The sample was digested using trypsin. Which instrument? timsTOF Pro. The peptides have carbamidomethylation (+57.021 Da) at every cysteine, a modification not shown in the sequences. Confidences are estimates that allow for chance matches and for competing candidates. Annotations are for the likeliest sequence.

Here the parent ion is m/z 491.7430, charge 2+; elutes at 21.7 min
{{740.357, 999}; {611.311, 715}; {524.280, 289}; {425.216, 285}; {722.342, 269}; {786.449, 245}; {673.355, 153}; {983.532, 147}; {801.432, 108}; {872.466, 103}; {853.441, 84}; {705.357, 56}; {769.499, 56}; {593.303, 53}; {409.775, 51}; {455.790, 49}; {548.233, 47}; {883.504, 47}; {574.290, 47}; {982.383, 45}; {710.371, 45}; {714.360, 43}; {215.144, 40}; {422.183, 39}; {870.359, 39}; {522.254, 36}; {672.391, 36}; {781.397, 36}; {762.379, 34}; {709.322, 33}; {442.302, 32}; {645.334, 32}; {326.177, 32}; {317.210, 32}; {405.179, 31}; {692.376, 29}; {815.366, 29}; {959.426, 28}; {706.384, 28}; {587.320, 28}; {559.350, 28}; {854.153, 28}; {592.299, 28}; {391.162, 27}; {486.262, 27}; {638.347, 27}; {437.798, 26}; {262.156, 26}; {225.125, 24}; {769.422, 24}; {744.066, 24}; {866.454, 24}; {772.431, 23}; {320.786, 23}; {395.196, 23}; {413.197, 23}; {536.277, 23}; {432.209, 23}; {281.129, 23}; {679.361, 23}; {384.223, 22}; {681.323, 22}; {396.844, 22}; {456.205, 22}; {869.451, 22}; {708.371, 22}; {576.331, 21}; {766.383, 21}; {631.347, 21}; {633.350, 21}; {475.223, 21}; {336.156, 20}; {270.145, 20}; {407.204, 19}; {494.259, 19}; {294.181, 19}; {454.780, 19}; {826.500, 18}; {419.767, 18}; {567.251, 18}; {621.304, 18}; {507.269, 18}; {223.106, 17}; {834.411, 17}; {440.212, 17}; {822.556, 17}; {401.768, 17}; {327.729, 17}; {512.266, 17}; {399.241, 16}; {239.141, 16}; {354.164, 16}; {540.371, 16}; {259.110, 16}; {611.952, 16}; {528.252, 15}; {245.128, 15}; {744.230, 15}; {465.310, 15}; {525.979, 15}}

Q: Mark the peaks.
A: 225.125: b2-H2O | 245.128: y2-NH3 | 262.156: y2 | 354.164: b3-H2O | 407.204: y3-H2O | 425.216: y3 | 524.280: y4 | 593.303: y5-H2O | 611.311: y5 | 722.342: y6-H2O | 740.357: y6 | 853.441: y7

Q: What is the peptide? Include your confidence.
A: {"EIESVYSR": 0.99}

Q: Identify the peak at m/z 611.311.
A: That's y5 at m/z 611.311, in other words the last 5 residues (SVYSR), charge 1+.

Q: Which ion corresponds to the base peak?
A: At m/z 740.357 the ion is y6, which denotes the last 6 residues (ESVYSR), charge 1+.

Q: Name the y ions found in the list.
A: y2, y3, y4, y5, y6 and y7.

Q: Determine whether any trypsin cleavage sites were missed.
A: The peptide contains none.